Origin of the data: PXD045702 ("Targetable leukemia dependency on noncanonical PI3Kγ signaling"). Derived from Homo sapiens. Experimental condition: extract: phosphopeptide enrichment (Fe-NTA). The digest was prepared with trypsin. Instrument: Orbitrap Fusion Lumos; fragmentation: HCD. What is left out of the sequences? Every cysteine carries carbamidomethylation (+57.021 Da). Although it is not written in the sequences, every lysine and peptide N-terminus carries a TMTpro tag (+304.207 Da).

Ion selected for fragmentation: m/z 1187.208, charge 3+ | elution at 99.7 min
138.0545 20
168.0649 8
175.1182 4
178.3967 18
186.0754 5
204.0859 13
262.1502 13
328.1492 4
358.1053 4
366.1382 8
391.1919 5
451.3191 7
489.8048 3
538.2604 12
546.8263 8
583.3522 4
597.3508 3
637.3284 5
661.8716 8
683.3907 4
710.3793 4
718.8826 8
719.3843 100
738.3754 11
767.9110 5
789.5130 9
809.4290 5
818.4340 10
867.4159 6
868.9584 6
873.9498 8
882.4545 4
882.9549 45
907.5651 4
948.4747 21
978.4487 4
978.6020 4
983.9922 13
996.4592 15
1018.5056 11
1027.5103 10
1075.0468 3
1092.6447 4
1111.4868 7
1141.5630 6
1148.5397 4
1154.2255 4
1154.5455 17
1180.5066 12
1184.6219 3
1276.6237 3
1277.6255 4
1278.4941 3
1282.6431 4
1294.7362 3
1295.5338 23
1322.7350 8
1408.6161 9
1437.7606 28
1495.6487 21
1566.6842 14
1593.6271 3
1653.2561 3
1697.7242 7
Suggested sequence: RYGLLANTEDPTEMASLDS[Phospho]DEETVFESR
How sure: confident, 99%
PTMs: phosphorylation on S19; Calculated mass: 3558.6034 Da; Matched intensity: 78%; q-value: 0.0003; Precursor neutral mass: 3558.602 Da; Order not shown by the fragments: R1-L5, L17-D18
Fragment assignments:
m/z 175.1182: y1+
m/z 262.1502: y2+
m/z 391.1919: y3+
m/z 538.2604: y4+
m/z 637.3284: y5+
m/z 738.3754: y6+
m/z 867.4159: y7+
m/z 996.4592: y8+
m/z 1111.4868: y9+
m/z 1278.4941: y10+
m/z 1593.6271: y13+
m/z 907.5651: b5+
m/z 978.6020: b6+
m/z 489.8048: b6++
m/z 1092.6447: b7+
m/z 546.8263: b7++
m/z 597.3508: b8++
m/z 1322.7350: b9+
m/z 661.8716: b9++
m/z 1437.7606: b10+
m/z 719.3843: b10++
m/z 767.9110: b11++
m/z 818.4340: b12++
m/z 882.9549: b13++
m/z 948.4747: b14++
m/z 983.9922: b15++
m/z 1027.5103: b16++
m/z 1141.5630: b18++
m/z 978.4487: y8-H2O+
m/z 1180.5066: y10-H3PO4+
m/z 1295.5338: y11-H3PO4+
m/z 1408.6161: y12-H3PO4+
m/z 1495.6487: y13-H3PO4+
m/z 1566.6842: y14-H3PO4+
m/z 1697.7242: y15-H3PO4+
m/z 710.3793: b10-H2O++
m/z 809.4290: b12-H2O++
m/z 873.9498: b13-H2O++
m/z 1018.5056: b16-H2O++
m/z 1075.0468: b17-H2O++
m/z 1294.7362: a9+
m/z 1154.5455: precursor-H3PO4+++
m/z 328.1492: internal-PTE